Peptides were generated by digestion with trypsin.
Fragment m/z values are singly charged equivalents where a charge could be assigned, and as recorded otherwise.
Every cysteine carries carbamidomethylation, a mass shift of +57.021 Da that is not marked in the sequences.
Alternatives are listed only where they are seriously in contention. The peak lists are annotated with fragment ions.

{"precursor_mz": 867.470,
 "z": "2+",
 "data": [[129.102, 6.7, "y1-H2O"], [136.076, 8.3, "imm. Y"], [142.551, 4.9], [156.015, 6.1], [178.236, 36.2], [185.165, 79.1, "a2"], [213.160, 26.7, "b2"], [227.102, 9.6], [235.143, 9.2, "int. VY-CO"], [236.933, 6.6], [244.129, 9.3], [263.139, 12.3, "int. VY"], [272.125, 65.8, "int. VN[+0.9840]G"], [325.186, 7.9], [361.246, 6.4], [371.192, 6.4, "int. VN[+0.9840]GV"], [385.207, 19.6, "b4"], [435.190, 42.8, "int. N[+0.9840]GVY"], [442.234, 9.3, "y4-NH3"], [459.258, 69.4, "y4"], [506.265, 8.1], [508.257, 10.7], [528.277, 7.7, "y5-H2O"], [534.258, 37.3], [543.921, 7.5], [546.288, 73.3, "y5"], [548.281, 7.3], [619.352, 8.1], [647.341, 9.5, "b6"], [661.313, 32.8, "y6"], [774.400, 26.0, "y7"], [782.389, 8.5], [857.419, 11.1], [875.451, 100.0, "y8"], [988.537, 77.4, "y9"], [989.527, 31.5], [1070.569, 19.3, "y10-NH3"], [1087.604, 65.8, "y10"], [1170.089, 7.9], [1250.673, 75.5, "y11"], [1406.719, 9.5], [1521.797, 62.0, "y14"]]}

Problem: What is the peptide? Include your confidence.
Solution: IVN[+0.9840]GVYVITLDSPNTK (confidence 98%)

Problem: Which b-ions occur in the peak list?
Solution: b2, b4 and b6.

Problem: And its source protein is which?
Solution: Trifunctional enzyme subunit alpha, mitochondrial (LOC113493488, A0A7E5VG73, Trichoplusia ni), residues 42 to 57.

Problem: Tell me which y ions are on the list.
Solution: y4, y5, y6, y7, y8, y9, y10, y11 and y14.